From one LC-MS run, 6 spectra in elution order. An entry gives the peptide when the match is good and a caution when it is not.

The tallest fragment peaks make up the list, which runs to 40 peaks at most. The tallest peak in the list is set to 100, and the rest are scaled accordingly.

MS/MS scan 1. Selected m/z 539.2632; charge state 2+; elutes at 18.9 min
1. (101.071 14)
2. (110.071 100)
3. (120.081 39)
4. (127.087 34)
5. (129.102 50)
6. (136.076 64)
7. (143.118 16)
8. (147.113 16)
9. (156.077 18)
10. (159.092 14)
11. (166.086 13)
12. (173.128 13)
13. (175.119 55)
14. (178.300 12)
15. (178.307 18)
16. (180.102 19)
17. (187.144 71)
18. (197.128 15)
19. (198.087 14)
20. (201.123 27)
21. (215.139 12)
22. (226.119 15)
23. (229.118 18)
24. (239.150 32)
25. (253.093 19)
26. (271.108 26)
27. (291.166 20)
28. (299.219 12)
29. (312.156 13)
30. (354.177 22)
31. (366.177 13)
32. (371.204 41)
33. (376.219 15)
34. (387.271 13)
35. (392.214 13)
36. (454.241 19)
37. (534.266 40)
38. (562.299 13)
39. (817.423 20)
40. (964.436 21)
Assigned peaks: y1+ 147.113 | y4+ 376.219 | y5+ 562.299 | y9+ 964.436 | y1-H2O+ 129.102 | a2+ 143.118 | immonium W 159.092
Leading candidate: IGDETWGATK
Chance of being right: 85%
Explained intensity: 14%

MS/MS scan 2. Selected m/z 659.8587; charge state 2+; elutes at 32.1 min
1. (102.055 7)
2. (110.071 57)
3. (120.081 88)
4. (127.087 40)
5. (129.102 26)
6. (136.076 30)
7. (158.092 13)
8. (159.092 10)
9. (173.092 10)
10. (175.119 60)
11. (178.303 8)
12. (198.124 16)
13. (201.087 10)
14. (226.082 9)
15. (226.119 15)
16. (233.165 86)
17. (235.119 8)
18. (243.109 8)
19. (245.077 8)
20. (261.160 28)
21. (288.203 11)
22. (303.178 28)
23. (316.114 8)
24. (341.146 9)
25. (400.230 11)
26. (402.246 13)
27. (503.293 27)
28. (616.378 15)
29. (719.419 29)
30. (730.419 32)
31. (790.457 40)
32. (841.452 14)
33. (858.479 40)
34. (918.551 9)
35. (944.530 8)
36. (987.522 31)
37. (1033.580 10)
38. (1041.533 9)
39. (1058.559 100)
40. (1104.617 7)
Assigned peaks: y1+ 175.119 | y2+ 288.203 | y3+ 402.246 | y4+ 503.293 | y5+ 616.378 | y6+ 730.419 | y7+ 858.479 | y8+ 987.522 | y9+ 1058.559 | b2+ 261.160 | y1-NH3+ 158.092 | y7-NH3+ 841.452 | y9-NH3+ 1041.533 | a2+ 233.165 | internal-AE-CO 173.092 | internal-AE 201.087 | internal-QN 243.109 | immonium E 102.055 | immonium F 120.081
Leading candidate: FIAEQNITNLR
Chance of being right: 99%
Explained intensity: 61%; Protein match: 6-phosphofructo-2-kinase domain-containing protein (O3P69_005362, A0AAW0UBQ6); Protein positions: 141-151; Protein's organism: Scylla paramamosain

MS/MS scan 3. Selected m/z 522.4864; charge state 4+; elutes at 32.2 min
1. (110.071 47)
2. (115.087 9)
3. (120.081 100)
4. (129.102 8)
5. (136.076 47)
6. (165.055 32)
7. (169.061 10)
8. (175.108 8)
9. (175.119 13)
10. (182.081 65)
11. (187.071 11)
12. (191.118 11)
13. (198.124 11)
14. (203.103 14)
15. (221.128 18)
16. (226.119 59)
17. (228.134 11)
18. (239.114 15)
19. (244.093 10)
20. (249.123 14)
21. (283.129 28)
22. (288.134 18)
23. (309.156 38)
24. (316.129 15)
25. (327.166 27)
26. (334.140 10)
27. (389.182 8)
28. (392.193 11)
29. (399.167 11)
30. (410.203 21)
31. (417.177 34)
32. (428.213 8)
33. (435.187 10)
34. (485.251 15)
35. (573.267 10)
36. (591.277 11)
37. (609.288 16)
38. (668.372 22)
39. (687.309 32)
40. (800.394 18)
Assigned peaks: y1+ 175.119 | y3+ 485.251 | y5+ 687.309 | y6+ 800.394 | y6-NH3++ 392.193 | a2+ 191.118 | immonium H 110.071 | immonium F 120.081 | immonium Y 136.076
Leading candidate: AFTHTAQYDDHISDYFR
Chance of being right: 90%
Explained intensity: 33%; Protein match: Bifunctional purine biosynthesis protein ATIC (O3P69_017433, A0AAW0TWC8); Protein positions: 179-195; Protein's organism: Scylla paramamosain

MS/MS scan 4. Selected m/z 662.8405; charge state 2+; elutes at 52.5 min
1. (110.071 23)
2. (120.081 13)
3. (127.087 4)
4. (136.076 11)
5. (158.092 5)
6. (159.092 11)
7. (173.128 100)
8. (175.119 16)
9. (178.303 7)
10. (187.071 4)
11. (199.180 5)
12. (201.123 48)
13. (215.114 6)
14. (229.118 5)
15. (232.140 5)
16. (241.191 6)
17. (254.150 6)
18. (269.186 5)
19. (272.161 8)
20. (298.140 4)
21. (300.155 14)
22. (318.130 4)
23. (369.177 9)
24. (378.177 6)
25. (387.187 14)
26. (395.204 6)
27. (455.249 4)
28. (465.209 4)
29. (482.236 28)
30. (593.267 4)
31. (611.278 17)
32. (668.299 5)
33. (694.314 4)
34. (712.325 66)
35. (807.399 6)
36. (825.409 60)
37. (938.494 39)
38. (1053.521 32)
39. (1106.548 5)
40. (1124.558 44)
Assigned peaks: y1+ 175.119 | y7+ 938.494 | y9+ 1124.558 | b2+ 201.123 | b3+ 272.161 | b4+ 387.187 | b9+ 1053.521 | y1-NH3+ 158.092 | y9-H2O+ 1106.548 | b3-H2O+ 254.150 | b4-H2O+ 369.177 | a2+ 173.128 | internal-AD 187.071 | immonium H 110.071 | immonium W 159.092
Leading candidate: TVADSWKHQPR
Chance of being right: 70%

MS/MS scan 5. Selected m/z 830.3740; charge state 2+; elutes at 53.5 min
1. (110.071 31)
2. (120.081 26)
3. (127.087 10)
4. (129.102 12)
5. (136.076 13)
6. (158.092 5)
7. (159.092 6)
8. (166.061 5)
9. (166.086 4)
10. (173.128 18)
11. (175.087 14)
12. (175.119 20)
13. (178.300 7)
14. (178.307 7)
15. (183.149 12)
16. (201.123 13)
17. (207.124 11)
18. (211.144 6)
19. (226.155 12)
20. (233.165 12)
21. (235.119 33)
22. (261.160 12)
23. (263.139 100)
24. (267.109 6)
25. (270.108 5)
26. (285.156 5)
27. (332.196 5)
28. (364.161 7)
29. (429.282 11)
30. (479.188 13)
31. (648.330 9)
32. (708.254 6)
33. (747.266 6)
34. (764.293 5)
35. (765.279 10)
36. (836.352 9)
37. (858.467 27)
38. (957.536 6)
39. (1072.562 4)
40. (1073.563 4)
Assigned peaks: nothing assigned
Leading candidate: unidentified

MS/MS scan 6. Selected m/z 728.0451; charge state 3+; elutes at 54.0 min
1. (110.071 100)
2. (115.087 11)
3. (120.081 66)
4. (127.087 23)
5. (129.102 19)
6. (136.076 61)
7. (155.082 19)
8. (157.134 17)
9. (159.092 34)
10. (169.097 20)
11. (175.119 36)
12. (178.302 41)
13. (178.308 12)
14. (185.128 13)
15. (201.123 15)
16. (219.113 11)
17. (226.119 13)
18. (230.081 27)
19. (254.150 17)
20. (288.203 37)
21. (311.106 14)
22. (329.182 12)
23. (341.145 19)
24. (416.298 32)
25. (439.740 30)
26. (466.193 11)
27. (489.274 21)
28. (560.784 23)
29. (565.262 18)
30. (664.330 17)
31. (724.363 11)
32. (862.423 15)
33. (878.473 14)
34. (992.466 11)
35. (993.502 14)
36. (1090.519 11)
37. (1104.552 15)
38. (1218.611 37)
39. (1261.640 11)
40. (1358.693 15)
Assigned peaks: y3+ 416.298 | y7+ 878.473 | y7++ 439.740 | y8+ 993.502 | y10+ 1218.611 | b2+ 311.106 | y1-H2O+ 129.102 | internal-LTN 329.182 | internal-PQD 341.145 | immonium F 120.081 | immonium Y 136.076
Leading candidate: YM(ox)LTNIIVPQDFEADLRK
Chance of being right: 90%
Explained intensity: 34%

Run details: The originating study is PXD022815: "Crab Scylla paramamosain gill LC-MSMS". Sample species: Scylla paramamosain. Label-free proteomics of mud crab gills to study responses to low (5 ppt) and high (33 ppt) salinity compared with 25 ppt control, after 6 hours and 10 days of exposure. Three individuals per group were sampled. enzyme=trypsin. The peptide ions were fragmented by HCD; the mass spectrometer was Orbitrap Fusion Lumos.